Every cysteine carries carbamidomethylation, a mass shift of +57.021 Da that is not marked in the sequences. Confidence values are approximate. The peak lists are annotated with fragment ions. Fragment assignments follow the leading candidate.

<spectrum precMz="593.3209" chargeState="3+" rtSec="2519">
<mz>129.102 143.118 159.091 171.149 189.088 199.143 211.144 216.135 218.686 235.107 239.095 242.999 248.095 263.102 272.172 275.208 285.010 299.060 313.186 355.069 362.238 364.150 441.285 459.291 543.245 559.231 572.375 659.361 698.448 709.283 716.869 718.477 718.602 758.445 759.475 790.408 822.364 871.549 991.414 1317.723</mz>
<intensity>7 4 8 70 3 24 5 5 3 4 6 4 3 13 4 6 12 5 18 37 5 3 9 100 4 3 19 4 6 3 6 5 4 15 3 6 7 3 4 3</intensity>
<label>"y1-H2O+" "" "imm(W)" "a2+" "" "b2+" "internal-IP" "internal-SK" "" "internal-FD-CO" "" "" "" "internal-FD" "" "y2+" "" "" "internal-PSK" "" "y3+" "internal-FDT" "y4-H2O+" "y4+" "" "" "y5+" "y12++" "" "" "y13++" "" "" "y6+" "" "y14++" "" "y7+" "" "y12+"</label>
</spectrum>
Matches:
1. VVFDTGSSNLWIPSKK [99%]
PTMs: none | Monoisotopic mass: 1776.9410 Da | Share of listed intensity explained: 73% | Bonds covered: 9 of 15 | Order taken from the database: T5-N9

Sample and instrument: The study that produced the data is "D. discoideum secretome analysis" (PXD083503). Sampled organism(s): Dictyostelium discoideum. For digestion, trypsin was used. Spectra from Q Exactive.